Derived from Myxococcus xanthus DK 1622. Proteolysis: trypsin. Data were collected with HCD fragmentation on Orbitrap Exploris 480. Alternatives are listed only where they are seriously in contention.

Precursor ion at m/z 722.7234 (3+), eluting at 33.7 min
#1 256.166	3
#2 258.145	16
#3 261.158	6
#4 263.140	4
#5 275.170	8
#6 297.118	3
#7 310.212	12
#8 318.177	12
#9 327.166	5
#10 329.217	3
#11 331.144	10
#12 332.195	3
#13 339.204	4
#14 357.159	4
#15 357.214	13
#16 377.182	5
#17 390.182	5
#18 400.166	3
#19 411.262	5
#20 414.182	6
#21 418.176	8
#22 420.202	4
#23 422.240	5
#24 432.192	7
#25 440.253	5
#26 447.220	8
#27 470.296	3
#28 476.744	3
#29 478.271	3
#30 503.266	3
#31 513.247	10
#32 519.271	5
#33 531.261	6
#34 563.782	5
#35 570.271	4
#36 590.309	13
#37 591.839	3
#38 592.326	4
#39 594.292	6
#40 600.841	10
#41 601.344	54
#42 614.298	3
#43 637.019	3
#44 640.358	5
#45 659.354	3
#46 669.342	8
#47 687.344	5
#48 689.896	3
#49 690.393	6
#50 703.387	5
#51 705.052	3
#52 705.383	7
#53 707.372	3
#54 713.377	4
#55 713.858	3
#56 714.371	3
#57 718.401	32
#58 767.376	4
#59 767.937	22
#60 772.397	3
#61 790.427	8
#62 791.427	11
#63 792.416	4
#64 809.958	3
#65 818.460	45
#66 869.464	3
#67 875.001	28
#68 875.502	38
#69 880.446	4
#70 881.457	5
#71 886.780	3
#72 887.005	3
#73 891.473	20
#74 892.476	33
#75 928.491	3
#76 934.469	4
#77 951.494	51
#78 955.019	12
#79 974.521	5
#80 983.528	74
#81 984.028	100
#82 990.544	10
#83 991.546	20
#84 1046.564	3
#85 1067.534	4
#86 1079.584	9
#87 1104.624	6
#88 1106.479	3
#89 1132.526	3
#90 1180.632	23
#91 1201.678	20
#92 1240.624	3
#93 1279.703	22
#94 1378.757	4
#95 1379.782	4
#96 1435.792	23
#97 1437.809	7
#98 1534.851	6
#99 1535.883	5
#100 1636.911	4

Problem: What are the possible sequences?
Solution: SLGC[+57.0215]LTVGVVTKPFLFEGNK
Est. probability: 99%

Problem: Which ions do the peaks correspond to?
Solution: 256.17 (VGV internal); 258.15 (b3); 261.16 (y2); 318.18 (y3); 329.22 (VTK internal); 331.14 (LGC[+57.0215] internal); 357.21 (TVGV internal); 390.18 (a4); 400.17 (b4-H2O); 418.18 (b4); 432.19 (GC[+57.0215]LT internal); 447.22 (y4); 503.27 (a5); 513.25 (b5-H2O); 531.26 (b5); 594.29 (y5); 614.30 (b6-H2O); 640.36 (y11++); 689.90 (y12++); 707.37 (y6); 718.40 (y13++); 767.94 (y14++); 818.46 (y15++); 869.46 (b9-H2O); 875.00 (y16++); 875.50 (y16++ M+1); 934.47 (y8-NH3); 951.49 (y8); 955.02 (y17++); 974.52 (y18-H2O++); 983.53 (y18++); 984.03 (y18++ M+1); 1079.58 (y9); 1180.63 (y10); 1279.70 (y11); 1435.79 (y13); 1534.85 (y14)
Another precursor seems to contribute: EIPLVTSIAVMNR, 2+, precursor 721.90. Ions: 420.20 (y3); 519.27 (y4); 590.31 (y5); 703.39 (y6); 790.43 (y7); 891.47 (y8); 990.54 (y9)